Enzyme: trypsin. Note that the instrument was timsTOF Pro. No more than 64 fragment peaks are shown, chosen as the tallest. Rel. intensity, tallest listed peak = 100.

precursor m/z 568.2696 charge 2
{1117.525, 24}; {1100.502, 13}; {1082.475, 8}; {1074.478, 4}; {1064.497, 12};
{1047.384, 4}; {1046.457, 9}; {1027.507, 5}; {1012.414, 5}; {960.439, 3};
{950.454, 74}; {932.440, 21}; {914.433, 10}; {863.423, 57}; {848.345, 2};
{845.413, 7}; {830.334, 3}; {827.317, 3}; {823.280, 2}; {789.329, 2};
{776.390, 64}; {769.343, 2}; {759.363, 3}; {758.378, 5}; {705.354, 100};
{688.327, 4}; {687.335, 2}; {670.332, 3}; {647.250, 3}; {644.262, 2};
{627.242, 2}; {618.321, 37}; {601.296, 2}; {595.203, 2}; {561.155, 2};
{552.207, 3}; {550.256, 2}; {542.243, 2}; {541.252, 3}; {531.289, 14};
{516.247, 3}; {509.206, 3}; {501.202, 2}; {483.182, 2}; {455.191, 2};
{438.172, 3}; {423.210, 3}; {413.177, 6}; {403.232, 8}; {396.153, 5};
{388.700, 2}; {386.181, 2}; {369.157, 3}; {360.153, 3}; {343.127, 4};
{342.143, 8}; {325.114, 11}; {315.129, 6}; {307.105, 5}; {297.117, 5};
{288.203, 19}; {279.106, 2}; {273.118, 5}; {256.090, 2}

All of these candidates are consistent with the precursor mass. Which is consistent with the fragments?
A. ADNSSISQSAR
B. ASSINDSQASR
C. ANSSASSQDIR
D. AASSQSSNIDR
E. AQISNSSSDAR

C. b and y ions matched in the spectrum: 1 for A, 1 for B, 13 for C, 2 for D and 3 for E.

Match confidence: 99%
Fragment matches: 256.090 -> b3-NH3; 273.118 -> b3; 288.203 -> y2; 342.143 -> b4-H2O; 343.127 -> b4-NH3; 360.153 -> b4; 388.700 -> y7++; 403.232 -> y3; 413.177 -> b5-H2O; 423.210 -> y8-H2O++; 531.289 -> y4; 601.296 -> y5-NH3; 618.321 -> y5; 688.327 -> y6-NH3; 705.354 -> y6; 758.378 -> y7-H2O; 759.363 -> y7-NH3; 776.390 -> y7; 830.334 -> b9-H2O; 845.413 -> y8-H2O; 848.345 -> b9; 863.423 -> y8; 932.440 -> y9-H2O; 950.454 -> y9; 1064.497 -> y10